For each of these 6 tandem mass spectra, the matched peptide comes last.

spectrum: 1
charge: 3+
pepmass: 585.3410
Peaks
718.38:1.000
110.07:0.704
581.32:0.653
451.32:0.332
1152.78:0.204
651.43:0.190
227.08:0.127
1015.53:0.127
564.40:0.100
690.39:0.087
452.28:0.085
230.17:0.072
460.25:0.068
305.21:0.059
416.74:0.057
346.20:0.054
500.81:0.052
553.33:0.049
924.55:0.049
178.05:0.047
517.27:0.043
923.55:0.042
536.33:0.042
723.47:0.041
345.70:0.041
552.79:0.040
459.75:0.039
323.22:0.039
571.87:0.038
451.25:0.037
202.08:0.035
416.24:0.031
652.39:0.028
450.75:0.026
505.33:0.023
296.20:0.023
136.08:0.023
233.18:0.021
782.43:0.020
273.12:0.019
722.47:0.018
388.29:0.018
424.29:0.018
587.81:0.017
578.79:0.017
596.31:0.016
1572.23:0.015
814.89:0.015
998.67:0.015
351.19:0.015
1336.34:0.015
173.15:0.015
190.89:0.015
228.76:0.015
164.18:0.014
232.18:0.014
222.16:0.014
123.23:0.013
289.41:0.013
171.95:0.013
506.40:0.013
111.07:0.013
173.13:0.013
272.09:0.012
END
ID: [+304.2071]-FEHLSNASIK[+304.2071]
Chance of being right: 0.99
Molecular formula: C67[13C]14H130N16[15N]4O22; Matched intensity: 69%; Backbone bonds with an ion: 9 of 9; Precursor neutral mass: 1753.001 Da
What each peak is: {"718.38": "b(3)", "110.07": "Imm-H", "581.32": "b(2)", "451.32": "y(1)", "651.43": "y(3)", "564.40": "y(2)", "690.39": "a(3)", "452.28": "b(1)", "305.21": "whole tag", "553.33": "a(2)", "924.55": "y(6) M+1", "923.55": "y(6)", "459.75": "b(5)++", "202.08": "internal-SN", "416.24": "b(4)++", "450.75": "b(5)-H2O++", "273.12": "internal-SNA", "722.47": "y(4)", "424.29": "a(1)"}

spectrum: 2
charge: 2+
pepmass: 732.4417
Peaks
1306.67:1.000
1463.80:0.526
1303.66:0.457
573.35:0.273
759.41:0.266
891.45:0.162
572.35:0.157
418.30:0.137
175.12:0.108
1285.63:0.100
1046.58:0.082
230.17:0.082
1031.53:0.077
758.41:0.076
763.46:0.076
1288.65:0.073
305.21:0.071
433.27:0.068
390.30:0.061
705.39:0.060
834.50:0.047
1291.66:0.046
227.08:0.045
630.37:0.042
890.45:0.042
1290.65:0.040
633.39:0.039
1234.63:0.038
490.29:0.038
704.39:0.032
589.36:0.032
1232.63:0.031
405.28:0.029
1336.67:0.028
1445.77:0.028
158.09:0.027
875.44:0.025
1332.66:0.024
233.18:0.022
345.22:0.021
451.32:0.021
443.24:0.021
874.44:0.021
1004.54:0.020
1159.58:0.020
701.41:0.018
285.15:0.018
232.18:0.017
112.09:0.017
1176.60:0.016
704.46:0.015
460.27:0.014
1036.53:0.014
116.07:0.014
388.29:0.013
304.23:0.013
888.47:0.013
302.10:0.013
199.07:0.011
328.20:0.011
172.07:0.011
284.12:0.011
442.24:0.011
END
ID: [+304.2071]-LPDAPGGTK[+304.2071]
Chance of being right: 0.90
Molecular formula: C53[13C]14H112N12[15N]4O19; Matched intensity: 11%; Backbone bonds with an ion: 4 of 8; Precursor neutral mass: 1462.869 Da
What each peak is: {"418.30": "b(1)", "1046.58": "y(8)", "763.46": "y(5)", "305.21": "whole tag", "390.30": "a(1)", "834.50": "y(6)", "630.37": "b(3)", "451.32": "y(1)", "701.41": "b(4)"}

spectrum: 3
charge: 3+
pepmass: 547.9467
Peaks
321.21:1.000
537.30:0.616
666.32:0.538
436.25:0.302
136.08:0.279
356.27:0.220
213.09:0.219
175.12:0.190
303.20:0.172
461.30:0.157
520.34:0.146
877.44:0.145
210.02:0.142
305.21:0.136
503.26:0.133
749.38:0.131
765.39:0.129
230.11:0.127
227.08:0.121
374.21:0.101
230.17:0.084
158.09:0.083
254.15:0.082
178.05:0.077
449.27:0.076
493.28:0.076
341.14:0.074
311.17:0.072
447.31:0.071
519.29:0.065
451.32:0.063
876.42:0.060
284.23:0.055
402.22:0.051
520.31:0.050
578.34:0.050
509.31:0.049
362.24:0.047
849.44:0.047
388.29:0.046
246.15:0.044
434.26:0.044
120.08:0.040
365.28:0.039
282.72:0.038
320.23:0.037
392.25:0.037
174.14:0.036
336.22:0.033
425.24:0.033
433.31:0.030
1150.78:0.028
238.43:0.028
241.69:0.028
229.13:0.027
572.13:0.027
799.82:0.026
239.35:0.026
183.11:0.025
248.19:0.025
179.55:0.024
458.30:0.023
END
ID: [+304.2071]-MTPDQVYEQAR
Chance of being right: 0.99
Molecular formula: C64[13C]7H113N17[15N]2O23S; Matched intensity: 48%; Backbone bonds with an ion: 9 of 10; Precursor neutral mass: 1640.818 Da
What each peak is: {"537.30": "b(2)", "666.32": "y(5)", "436.25": "b(1)", "136.08": "Imm-Y", "213.09": "internal-PD", "175.12": "y(1)", "877.44": "b(5)", "305.21": "whole tag", "503.26": "y(4)", "749.38": "b(4)", "765.39": "y(6)", "374.21": "y(3)", "158.09": "y(1)-NH3", "341.14": "internal-PDQ", "519.29": "b(2)-H2O", "876.42": "y(7)-NH3", "509.31": "a(2)", "849.44": "a(5)", "246.15": "y(2)", "229.13": "y(2)-NH3"}

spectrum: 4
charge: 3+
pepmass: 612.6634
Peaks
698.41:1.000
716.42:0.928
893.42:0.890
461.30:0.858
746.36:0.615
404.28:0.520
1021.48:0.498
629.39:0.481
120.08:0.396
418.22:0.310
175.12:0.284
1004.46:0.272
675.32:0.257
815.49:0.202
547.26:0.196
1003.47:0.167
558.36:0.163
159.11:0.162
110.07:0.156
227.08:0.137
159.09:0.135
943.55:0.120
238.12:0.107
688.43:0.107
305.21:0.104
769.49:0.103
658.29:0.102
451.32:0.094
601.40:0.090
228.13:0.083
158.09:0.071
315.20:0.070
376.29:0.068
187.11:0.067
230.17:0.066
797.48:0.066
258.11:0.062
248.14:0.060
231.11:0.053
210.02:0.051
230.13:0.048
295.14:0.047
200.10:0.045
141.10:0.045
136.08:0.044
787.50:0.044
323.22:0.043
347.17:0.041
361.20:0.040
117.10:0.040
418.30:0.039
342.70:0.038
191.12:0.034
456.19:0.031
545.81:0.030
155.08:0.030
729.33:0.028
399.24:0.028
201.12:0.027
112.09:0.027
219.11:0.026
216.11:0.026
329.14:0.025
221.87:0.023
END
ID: [+304.2071]-VGPASVQFAQEGWR
Chance of being right: 0.99
Molecular formula: C77[13C]7H127N21[15N]2O23; Matched intensity: 87%; Backbone bonds with an ion: 13 of 13; Precursor neutral mass: 1834.968 Da
What each peak is: {"698.41": "b(5)-H2O", "716.42": "b(5)", "893.42": "y(7)", "461.30": "b(2)", "746.36": "y(6)", "404.28": "b(1)", "1021.48": "y(8)", "629.39": "b(4)", "120.08": "Imm-F", "418.22": "y(3)", "175.12": "y(1)", "1004.46": "y(8)-NH3", "675.32": "y(5)", "815.49": "b(6)", "547.26": "y(4)", "1003.47": "y(8)-H2O", "558.36": "b(3)", "159.11": "internal-SV-CO", "159.09": "Imm-W", "943.55": "b(7)", "688.43": "a(5)", "305.21": "whole tag", "658.29": "y(5)-NH3", "601.40": "a(4)", "228.13": "internal-VQ", "158.09": "y(1)-NH3", "376.29": "a(1)", "187.11": "internal-SV", "797.48": "b(6)-H2O", "258.11": "internal-QE", "200.10": "internal-AQ", "787.50": "a(6)", "347.17": "internal-QFA", "361.20": "y(2)", "191.12": "internal-FA-CO", "155.08": "internal-GP", "729.33": "y(6)-NH3", "112.09": "Imm-R-NH3", "219.11": "internal-FA", "329.14": "internal-AQE"}

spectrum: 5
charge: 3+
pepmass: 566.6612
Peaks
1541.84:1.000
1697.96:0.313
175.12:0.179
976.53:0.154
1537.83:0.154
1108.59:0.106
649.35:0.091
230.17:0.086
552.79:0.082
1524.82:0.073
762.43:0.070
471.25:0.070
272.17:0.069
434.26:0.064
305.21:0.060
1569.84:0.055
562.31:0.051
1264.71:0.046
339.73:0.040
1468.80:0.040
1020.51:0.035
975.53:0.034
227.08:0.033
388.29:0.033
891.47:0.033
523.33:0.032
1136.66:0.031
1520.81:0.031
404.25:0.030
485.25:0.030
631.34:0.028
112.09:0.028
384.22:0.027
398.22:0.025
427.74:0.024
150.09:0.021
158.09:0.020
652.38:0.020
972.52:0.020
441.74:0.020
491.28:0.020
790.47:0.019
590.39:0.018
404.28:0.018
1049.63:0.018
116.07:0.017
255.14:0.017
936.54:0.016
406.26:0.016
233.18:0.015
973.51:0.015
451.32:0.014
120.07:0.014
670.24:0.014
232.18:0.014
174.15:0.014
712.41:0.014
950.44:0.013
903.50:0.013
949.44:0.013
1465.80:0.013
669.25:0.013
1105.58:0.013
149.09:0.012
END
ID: [+304.2071]-EGASLEEAK[+304.2071]R
Chance of being right: 0.99
Molecular formula: C60[13C]14H126N16[15N]4O24; Matched intensity: 33%; Backbone bonds with an ion: 8 of 9; Precursor neutral mass: 1696.962 Da
What each peak is: {"1697.96": "parent", "175.12": "y(1)", "649.35": "b(4)", "762.43": "b(5)", "434.26": "b(1)", "305.21": "whole tag", "562.31": "b(3)", "1264.71": "y(9)", "339.73": "y(3)++", "1020.51": "b(7)", "891.47": "b(6)", "1136.66": "y(7)", "404.25": "y(4)++", "631.34": "b(4)-H2O", "112.09": "Imm-R-NH3", "158.09": "y(1)-NH3", "491.28": "b(2)", "790.47": "y(4)-NH3", "590.39": "y(2)-NH3", "1049.63": "y(6)", "936.54": "y(5)", "406.26": "a(1)"}

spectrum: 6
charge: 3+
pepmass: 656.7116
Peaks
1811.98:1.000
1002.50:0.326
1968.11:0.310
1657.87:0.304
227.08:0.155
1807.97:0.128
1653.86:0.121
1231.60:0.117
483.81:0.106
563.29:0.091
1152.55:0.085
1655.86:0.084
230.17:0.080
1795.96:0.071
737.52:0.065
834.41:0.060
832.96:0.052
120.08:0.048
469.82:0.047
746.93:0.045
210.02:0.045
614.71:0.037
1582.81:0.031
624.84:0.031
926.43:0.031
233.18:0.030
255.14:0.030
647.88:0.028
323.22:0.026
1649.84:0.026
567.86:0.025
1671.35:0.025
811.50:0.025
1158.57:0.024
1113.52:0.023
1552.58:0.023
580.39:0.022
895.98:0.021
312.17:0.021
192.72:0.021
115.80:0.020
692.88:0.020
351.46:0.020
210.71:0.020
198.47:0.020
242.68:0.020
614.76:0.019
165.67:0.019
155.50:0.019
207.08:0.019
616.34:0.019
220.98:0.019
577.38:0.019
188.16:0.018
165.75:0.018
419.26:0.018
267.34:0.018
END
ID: [+304.2071]-K[+304.2071]TQPAAAESFGPR
Chance of being right: 0.90
Molecular formula: C75[13C]14H144N20[15N]4O25; Matched intensity: 30%; Backbone bonds with an ion: 5 of 12; Precursor neutral mass: 1967.113 Da
What each peak is: {"1002.50": "y(10)", "1968.11": "parent", "1231.60": "y(12)", "483.81": "b(3)++", "563.29": "y(5)", "737.52": "b(1)", "834.41": "y(8)", "120.08": "Imm-F", "746.93": "b(9)++", "255.14": "y(2)-NH3", "567.86": "b(5)++", "1113.52": "y(11)-NH3", "312.17": "y(3)-NH3"}

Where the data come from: Enzyme: trypsin. Instrument = Orbitrap Exploris 480. These are deconvoluted peaks, so an ion of higher charge, the precursor included, can appear at its 1+ m/z.